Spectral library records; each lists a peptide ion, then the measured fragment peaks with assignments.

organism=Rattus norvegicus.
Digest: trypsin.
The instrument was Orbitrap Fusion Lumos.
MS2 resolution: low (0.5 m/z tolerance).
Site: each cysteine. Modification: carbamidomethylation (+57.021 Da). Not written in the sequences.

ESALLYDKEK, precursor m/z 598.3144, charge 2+
- '288.2' '3' b3+
- '355.3' '4'
- '383.2' '6' b4-H2O+
- '404.3' '8' y3+
- '432.4' '4'
- '489.3' '5'
- '490.7' '8' y8++
- '496.3' '5' b5-H2O+
- '519.4' '7' y4+
- '533.9' '5' y9++
- '549.1' '4'
- '550.4' '5'
- '560.4' '5'
- '565.6' '5'
- '566.6' '3'
- '572.0' '3'
- '573.4' '3'
- '574.6' '4'
- '576.5' '3'
- '580.1' '13'
- '580.8' '10'
- '581.4' '6'
- '582.5' '3'
- '585.8' '5'
- '586.7' '6'
- '588.6' '3'
- '589.7' '100' precursor-H2O++
- '590.9' '4'
- '591.9' '6'
- '647.4' '3'
- '682.4' '18' y5+
- '683.5' '6' y5+ isotope
- '716.2' '9'
- '762.5' '6'
- '795.5' '15' y6+
- '796.5' '5' y6+ isotope
- '908.6' '5' y7+
- '909.5' '3' y7+ isotope
- '946.6' '7'
- '980.5' '8'
How sure: 0.99